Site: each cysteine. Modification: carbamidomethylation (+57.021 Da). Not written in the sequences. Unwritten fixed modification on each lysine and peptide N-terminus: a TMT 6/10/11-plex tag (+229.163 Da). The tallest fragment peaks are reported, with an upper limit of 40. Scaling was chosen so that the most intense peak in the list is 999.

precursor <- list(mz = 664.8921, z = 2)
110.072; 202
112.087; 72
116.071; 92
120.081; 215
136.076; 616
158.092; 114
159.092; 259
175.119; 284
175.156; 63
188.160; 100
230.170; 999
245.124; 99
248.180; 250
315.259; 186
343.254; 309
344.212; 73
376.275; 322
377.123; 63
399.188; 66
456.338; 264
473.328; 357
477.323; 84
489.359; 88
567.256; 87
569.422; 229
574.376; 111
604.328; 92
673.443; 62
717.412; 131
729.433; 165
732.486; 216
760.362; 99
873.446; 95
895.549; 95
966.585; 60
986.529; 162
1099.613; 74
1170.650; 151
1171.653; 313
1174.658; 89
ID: LLIYYATSR
Est. probability: 0.99
Modified residues: only the fixed ones
Elemental formula: C60[13C]4H102N13[15N]O16
Mass error: -0.5 ppm
Species: Bos taurus
Residues whose order the peaks leave open: T7-S8
What each peak is:
112.087 → immonium R-17
136.076 → immonium Y
158.092 → y1-17
175.119 → y1
230.170 → whole tag
245.124 → y2-17
315.259 → a1
343.254 → b1
456.338 → b2
569.422 → b3
732.486 → b4
760.362 → y6
873.446 → y7
895.549 → b5
966.585 → b6
986.529 → y8

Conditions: Origin (species): Bos taurus. The digesting enzyme was trypsin. The peptides were measured on Q Exactive.